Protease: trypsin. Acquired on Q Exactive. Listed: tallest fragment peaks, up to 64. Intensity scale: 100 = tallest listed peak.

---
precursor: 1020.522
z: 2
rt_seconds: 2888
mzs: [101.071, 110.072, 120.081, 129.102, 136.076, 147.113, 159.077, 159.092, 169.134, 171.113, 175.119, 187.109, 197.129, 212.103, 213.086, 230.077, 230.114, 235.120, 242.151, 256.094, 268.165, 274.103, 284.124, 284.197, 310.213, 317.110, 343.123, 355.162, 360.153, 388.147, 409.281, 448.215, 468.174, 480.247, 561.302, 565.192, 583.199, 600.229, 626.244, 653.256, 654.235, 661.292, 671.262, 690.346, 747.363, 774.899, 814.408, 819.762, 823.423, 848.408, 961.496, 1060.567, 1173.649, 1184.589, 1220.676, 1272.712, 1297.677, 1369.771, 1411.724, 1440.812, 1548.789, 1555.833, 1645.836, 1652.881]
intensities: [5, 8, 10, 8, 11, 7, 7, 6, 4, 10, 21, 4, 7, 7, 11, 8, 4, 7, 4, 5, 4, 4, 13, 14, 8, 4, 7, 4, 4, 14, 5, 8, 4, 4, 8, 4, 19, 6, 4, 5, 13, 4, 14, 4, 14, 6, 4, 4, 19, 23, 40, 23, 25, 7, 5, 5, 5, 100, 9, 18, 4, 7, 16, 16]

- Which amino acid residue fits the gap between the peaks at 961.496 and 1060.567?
  The distance between the peaks is 99.071, which fits the residue mass of valine (V), 99.068.

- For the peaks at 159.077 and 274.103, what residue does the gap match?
  A residue mass of 115.027, that of aspartate (D), matches the observed gap of 115.026.

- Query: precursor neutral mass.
  The value is 2039.029 Da, the product of (m/z − 1.00728) and 2.

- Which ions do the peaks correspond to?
  175.119  y1
448.215  y4
561.302  y5
690.346  y6
747.363  y7
848.408  y8
961.496  y9
1060.567  y10
1173.649  y11
1272.712  y12
1369.771  y13
1440.812  y14
1555.833  y15
1652.881  y16
159.077  b2
274.103  b3
388.147  b4
600.229  b6
671.262  b7
256.094  b3-H2O
468.174  b5-NH3
583.199  b6-NH3
653.256  b7-H2O
654.235  b7-NH3
360.153  a4
169.134  int(PV-CO)
171.113  int(LG)
197.129  int(PV)
212.103  int(NP)
213.086  int(PD)
230.077  int(DN)
268.165  int(APV)
284.124  int(PDA)
310.213  int(PVL)
317.110  int(SDN)
409.281  int(PVLV)
480.247  int(PDAPV)

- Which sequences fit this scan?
    ASDNPDAPVLVLTGELGTDR (very strong)